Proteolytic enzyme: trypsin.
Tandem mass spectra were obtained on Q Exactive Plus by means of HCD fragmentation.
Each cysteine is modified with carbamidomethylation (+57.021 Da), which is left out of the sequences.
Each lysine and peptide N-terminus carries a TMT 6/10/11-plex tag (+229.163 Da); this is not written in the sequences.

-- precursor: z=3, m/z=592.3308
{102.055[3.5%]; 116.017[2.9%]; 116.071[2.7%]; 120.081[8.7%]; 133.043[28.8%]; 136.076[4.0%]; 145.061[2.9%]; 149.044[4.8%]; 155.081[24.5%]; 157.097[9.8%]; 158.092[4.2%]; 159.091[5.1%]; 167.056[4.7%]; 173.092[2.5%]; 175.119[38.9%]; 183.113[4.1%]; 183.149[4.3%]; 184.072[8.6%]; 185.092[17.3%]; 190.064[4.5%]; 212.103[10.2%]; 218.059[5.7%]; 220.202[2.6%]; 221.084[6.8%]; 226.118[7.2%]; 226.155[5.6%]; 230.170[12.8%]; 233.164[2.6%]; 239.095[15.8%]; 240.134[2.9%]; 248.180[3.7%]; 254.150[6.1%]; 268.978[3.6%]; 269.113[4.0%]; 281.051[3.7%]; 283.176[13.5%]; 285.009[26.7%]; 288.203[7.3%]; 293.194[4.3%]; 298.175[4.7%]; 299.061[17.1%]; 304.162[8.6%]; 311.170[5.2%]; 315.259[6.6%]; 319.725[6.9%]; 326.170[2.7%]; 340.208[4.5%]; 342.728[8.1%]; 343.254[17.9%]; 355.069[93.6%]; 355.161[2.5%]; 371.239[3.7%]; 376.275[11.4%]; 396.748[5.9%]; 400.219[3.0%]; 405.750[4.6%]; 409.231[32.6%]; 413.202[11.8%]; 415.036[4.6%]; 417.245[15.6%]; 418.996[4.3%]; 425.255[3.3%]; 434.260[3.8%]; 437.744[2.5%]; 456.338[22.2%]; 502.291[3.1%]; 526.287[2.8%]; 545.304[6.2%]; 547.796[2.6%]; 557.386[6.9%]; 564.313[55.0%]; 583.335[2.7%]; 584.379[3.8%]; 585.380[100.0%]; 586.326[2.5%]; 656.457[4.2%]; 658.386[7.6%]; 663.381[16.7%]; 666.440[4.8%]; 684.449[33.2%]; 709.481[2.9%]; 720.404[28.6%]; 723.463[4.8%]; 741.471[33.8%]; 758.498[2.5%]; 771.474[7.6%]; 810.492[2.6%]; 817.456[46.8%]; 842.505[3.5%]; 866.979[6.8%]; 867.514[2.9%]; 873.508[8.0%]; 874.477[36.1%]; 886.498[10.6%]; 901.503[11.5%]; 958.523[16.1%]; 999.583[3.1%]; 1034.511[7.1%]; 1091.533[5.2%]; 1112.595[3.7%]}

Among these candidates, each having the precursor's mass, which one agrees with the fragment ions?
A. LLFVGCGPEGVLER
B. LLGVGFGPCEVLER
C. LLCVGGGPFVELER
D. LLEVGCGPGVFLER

D
Matched b and y ions: 6 for A, 5 for B, 6 for C and 20 for D.

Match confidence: 99%
Annotation: 102.055: E immonium | 120.081: F immonium | 133.043: C(cam) immonium | 155.081: internal GP | 157.097: internal VG | 158.092: y1-17 | 175.119: y1 | 190.064: internal GC-28 | 212.103: internal GPG | 218.059: internal GC | 230.170: intact tag | 254.150: internal PGV | 304.162: y2 | 311.170: internal GPGV | 315.259: a1 | 343.254: b1 | 400.219: y3-17 | 409.231: y7^2 | 417.245: y3 | 437.744: y8^2 | 456.338: b2 | 557.386: a3 | 564.313: y4 | 585.380: b3 | 586.326: precursor-18^3 | 656.457: a4 | 663.381: y5 | 666.440: b4-18 | 684.449: b4 | 720.404: y6 | 723.463: b5-18 | 741.471: b5 | 817.456: y7 | 873.508: a6 | 874.477: y8 | 901.503: b6 | 958.523: b7 | 1034.511: y9 | 1091.533: y10 | 1112.595: b9